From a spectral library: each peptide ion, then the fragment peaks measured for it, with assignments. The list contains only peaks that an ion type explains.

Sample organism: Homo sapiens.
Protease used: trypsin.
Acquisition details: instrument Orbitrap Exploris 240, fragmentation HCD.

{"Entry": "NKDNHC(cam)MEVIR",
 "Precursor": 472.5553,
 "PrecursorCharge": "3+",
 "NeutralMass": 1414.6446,
 "peaks": {"101.1072": [7, "imm(K)"], "102.0552": [16, "imm(E)"], "104.0532": [8, "imm(M)"], "110.0714": [100, "imm(H)"], "112.0870": [11, "imm(R-NH3)"], "133.0429": [21, "imm(C(cam))"], "158.0923": [11, "y1-NH3+"], "171.0760": [5, "b3-NH3++"], "175.1187": [63, "y1+"], "226.1185": [11, "b2-NH3+"], "271.1766": [9, "y2-NH3+"], "288.2024": [13, "y2+"], "367.1359": [6, "internal-DNH"], "387.2707": [22, "y3+"], "404.1980": [7, "y6++"], "455.1971": [5, "b4-NH3+"], "466.8787": [9, "precursor-NH3+++"], "516.3148": [38, "y4+"], "529.7442": [12, "y8++"], "578.7476": [7, "y9-NH3++"], "587.2524": [7, "y9++"], "592.2438": [5, "b5-NH3+"], "647.3586": [35, "y5+"], "807.3870": [29, "y6+"]}}
ID confidence: secure, 98%

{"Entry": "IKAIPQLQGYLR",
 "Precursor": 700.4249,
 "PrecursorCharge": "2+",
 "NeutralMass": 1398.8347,
 "peaks": {"157.1332": [3, "internal-AI-CO"], "175.1183": [4, "y1+"], "185.1279": [1, "internal-AI"], "225.1586": [2, "b2-NH3+"], "226.1178": [4, "internal-PQ"], "242.1856": [17, "b2+"], "285.2282": [1, "a3+"], "295.2115": [5, "b3-H2O+"], "313.2223": [26, "b3+"], "339.2017": [1, "internal-IPQ"], "398.3109": [7, "a4+"], "426.3059": [5, "b4+"], "467.2599": [2, "internal-PQLQ"], "487.7722": [6, "y8++"], "508.2888": [3, "y4+"], "544.3167": [1, "y9++"], "636.3427": [2, "y5+"], "643.8809": [4, "y11++"], "687.3452": [1, "internal-PQLQGY"], "749.4249": [4, "y6+"], "877.4878": [3, "y7+"], "957.5150": [4, "y8-NH3+"], "974.5388": [100, "y8+"], "1087.6268": [7, "y9+"], "1158.6608": [23, "y10+"]}}
ID confidence: secure, 99%

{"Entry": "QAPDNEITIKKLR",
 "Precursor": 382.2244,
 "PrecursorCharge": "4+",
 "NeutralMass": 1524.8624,
 "peaks": {"101.0713": [15, "a1+"], "102.0554": [42, "imm(E)"], "158.0918": [8, "y1-NH3+"], "172.1078": [12, "a2+"], "175.1190": [53, "y1+"], "182.0923": [34, "b2-H2O+"], "183.0760": [11, "b2-NH3+"], "200.1024": [8, "b2+"], "200.1392": [33, "y3-NH3++"], "264.1859": [10, "y4-NH3++"], "272.6999": [16, "y4++"], "288.2029": [21, "y2+"], "297.1551": [11, "b3+"], "327.1299": [23, "internal-PDN"], "329.2421": [18, "y5++"], "370.7628": [6, "y6-H2O++"], "379.7657": [79, "y6++"], "394.1713": [17, "b4-H2O+"], "416.2977": [50, "y3+"], "427.3024": [7, "y7-H2O++"], "436.3080": [21, "y7++"], "442.9281": [8, "y11+++"], "456.1702": [13, "internal-PDNE"], "491.8239": [8, "y8-H2O++"], "500.8284": [10, "y8++"], "508.2133": [8, "b5-H2O+"], "527.3651": [9, "y4-NH3+"], "544.3926": [100, "y4+"], "557.8466": [5, "y9++"], "606.8546": [8, "y10-NH3++"], "615.3594": [10, "y10++"], "638.2405": [7, "b6-NH3+"], "657.4765": [25, "y5+"], "758.5224": [26, "y6+"]}}
ID confidence: secure, 99%

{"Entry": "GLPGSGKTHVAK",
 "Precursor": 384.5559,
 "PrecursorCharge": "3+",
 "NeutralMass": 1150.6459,
 "peaks": {"101.1076": [4, "imm(K)"], "110.0714": [18, "imm(H)"], "129.1023": [100, "y1-H2O+"], "130.0865": [25, "y1-NH3+"], "143.1178": [50, "a2+"], "147.1126": [31, "y1+"], "171.1127": [10, "b2+"], "218.1500": [9, "y2+"], "317.2165": [3, "y3+"], "327.8536": [29, "y10+++"], "342.2166": [3, "y6++"], "405.2325": [6, "y8-H2O++"], "414.2403": [6, "y8++"], "434.2420": [5, "y9-NH3++"], "442.7512": [13, "y9++"], "454.2740": [5, "y4+"], "491.2787": [15, "y10++"], "555.3262": [4, "y5+"]}}
ID confidence: secure, 99%